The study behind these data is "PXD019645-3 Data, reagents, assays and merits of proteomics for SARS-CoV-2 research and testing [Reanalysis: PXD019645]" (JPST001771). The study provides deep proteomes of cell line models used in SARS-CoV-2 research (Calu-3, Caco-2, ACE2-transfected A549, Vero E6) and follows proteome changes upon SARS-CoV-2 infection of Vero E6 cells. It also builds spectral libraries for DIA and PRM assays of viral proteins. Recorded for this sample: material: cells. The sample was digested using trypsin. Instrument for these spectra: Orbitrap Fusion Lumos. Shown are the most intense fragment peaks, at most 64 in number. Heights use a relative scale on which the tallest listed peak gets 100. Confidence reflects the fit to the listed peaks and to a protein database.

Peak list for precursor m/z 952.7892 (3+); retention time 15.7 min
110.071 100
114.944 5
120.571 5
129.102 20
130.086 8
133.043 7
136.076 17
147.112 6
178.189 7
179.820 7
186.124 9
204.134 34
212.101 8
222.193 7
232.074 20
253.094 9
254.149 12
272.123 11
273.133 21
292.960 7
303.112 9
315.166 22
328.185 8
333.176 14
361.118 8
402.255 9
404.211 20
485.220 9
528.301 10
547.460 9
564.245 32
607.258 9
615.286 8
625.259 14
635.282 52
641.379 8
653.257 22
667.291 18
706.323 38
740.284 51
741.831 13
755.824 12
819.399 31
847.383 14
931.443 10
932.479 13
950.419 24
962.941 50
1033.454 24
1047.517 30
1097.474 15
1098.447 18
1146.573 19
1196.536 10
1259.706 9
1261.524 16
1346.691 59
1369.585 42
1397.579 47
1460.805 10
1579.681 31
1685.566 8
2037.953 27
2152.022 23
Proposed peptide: DGVEDHSPLM[Oxidation]YHISLVDLLAAC[Carbamidomethyl]AEGK
Confidence: very high, 99%
Modified residues: oxidation on M10 and carbamidomethylation on C22
Mass error: -0.4 ppm
Matched intensity: 77%
Bonds covered: 18 of 25
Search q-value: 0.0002
Neutral mass: 2855.346 Da
Order not fixed by the main ion series: D1-V3, E4-H6, P8-L9, Y11-H12, S14-L15
Matched peaks: imm H at 110.07 | y1-H2O at 129.10 | y1-NH3 at 130.09 | imm C(cam) at 133.04 | imm Y at 136.08 | y1 at 147.11 | y2-H2O at 186.12 | y2 at 204.13 | int(AC[Carbamidomethyl]) at 232.07 | int(DH) at 253.09 | b3 at 272.12 | int(AAC[Carbamidomethyl]) at 303.11 | y3-H2O at 315.17 | int(LVD) at 328.19 | y3 at 333.18 | int(C[Carbamidomethyl]AE) at 361.12 | y4 at 404.21 | y5 at 564.25 | a6 at 625.26 | y6 at 635.28 | b6 at 653.26 | y7 at 706.32 | b7 at 740.28 | b13^2+ at 755.82 | y8 at 819.40 | y9 at 932.48 | b9 at 950.42 | b17^2+ at 962.94 | b10-CH4SO at 1033.45 | y10 at 1047.52 | b10 at 1097.47 | y11 at 1146.57 | y13 at 1346.69 | a12 at 1369.59 | b12 at 1397.58 | b14-H2O at 1579.68 | b18 at 2037.95